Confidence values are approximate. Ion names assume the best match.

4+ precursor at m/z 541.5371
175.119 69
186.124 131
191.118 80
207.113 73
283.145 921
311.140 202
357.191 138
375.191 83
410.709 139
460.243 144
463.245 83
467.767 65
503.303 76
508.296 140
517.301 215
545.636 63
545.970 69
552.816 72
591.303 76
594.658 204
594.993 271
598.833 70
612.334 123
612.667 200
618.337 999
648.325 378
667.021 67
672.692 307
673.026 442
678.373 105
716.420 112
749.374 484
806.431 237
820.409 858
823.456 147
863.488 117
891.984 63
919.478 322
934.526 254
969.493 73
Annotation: y1 (175.12); internal-GK (186.12); a2 (283.15); b2 (311.14); y6^2 (375.19); y7^2 (410.71); y8^2 (460.24); y3 (463.25); y15^3 (545.64); y15^3 M+1 (545.97); y4 (591.30); y16^3 (594.66); y16^3 M+1 (594.99); y17^3 (618.34); y5 (648.33); y18^3 (672.69); y18^3 M+1 (673.03); y6 (749.37); y7 (820.41); y8 (919.48)
Ranked matches:
1. FYAFGRVFAGKVATGQKC[Carbamidomethyl]R: 99%
Modifications: carbamidomethylation on C18
Molecular formula: C99H151N29O24S
Monoisotopic mass: 2162.1207 Da
Precursor error: -0.7 ppm
Observed mass: 2162.119 Da
Order not shown by the fragments: G5-K11, K17-C18

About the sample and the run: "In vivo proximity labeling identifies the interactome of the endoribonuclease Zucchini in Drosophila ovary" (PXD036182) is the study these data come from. The material is from Drosophila melanogaster. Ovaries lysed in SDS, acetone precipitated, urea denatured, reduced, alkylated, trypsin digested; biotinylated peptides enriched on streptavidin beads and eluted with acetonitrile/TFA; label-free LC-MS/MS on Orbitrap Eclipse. Conditions of this sample: material: ovary; genotype: transgenic Zucchini-TurboID; treatment: bait: Zucchini-TurboID; extract: streptavidin-enriched biotinylated peptides. Enzymatic digestion was performed using trypsin. Setup: Orbitrap Eclipse, HCD.